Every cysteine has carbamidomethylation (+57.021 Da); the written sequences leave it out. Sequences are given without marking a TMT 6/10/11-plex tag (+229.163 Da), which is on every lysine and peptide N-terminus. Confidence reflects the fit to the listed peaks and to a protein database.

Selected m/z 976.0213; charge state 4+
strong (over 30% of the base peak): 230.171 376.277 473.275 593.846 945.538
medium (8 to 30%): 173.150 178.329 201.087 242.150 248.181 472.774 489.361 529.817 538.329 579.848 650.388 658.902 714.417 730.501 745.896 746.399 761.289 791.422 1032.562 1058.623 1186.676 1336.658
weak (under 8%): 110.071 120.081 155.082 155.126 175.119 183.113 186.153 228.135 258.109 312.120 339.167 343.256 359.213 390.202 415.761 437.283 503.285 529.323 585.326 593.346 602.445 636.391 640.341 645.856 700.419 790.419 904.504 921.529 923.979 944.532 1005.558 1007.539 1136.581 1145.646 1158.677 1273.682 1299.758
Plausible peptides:
#1 EKNDLQLQVQAEAEGLADAEERCDQLIK, 0.99
Chemical formula: C157[13C]12H281N42[15N]3O57S; Monoisotopic mass: 3900.0507 Da; Precursor error: +1.4 ppm; Cleavages seen: 15 of 27; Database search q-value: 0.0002; From protein: Myosin-2 (MYH2, Q9UKX2); Residues the ladder does not order: K2-N3, V9-E14, G15-D18, A19-E20, E21-R22, C23-D24
Fragment ions:
* 376.277 = y1
* 489.361 = y2
* 602.445 = y3
* 730.501 = y4
* 1005.558 = y6
* 503.285 = y6^2
* 645.856 = y8^2
* 745.896 = y10^2
* 923.979 = y14^2
* 359.213 = b1
* 415.761 = b3^2
* 945.538 = b4
* 473.275 = b4^2
* 1058.623 = b5
* 529.817 = b5^2
* 1186.676 = b6
* 593.846 = b6^2
* 1299.758 = b7
* 650.388 = b7^2
* 714.417 = b8^2
* 1273.682 = y8-NH3
* 201.087 = int. AE
* 228.135 = int. QV
* 242.150 = int. LQ
* 258.109 = int. AEG
* 700.419 = int. KNDL
* 230.171 = cleaved tag
* 746.399 = y10^2 13C

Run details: Sample: Homo sapiens. Proteins were cut into peptides with trypsin. Fragmentation was carried out by HCD, with TripleTOF 5600 as the instrument.